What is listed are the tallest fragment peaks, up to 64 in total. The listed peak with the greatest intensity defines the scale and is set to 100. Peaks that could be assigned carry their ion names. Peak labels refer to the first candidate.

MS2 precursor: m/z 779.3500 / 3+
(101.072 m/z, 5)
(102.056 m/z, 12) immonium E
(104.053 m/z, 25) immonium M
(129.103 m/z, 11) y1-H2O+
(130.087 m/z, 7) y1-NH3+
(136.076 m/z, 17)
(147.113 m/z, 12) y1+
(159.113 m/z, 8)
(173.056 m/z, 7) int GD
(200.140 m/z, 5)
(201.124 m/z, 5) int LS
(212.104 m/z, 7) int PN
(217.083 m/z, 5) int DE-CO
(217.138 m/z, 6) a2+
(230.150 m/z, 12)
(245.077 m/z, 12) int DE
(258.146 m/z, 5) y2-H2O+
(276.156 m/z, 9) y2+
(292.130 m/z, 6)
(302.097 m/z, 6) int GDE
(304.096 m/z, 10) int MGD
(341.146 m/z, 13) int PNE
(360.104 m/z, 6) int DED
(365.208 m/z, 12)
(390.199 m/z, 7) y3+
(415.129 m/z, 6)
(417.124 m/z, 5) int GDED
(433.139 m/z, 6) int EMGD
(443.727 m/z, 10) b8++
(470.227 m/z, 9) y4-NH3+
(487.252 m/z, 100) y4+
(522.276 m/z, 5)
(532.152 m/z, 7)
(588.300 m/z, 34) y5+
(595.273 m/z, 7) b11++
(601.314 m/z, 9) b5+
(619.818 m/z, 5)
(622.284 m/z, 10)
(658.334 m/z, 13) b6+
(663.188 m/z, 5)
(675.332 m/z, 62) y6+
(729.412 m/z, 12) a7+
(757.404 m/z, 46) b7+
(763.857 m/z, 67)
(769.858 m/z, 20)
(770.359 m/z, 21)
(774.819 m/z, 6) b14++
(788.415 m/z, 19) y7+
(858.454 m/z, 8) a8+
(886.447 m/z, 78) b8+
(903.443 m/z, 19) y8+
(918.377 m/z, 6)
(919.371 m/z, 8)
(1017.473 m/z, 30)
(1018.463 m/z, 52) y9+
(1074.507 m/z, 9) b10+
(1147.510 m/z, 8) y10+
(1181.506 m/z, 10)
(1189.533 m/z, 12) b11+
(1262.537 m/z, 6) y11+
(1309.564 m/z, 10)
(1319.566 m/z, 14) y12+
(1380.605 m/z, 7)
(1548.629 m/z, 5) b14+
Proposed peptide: MLREAGVEMGDEDDLSTPNEK (near certain, 99%)
Elemental formula: C94H154N26O39S2
Monoisotopic mass: 2335.0308 Da
Matched intensity: 71%
From protein: Aspartate--tRNA ligase, cytoplasmic (DARS1, P14868)
Residues: 354-374
Taxon: Homo sapiens

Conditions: The biological material was derived from Homo sapiens. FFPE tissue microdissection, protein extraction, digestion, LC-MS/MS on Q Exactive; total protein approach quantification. Sample details: material: colorectal tissue, microdissected cells (FFPE); clinical group: adenoma. Fragmented using HCD.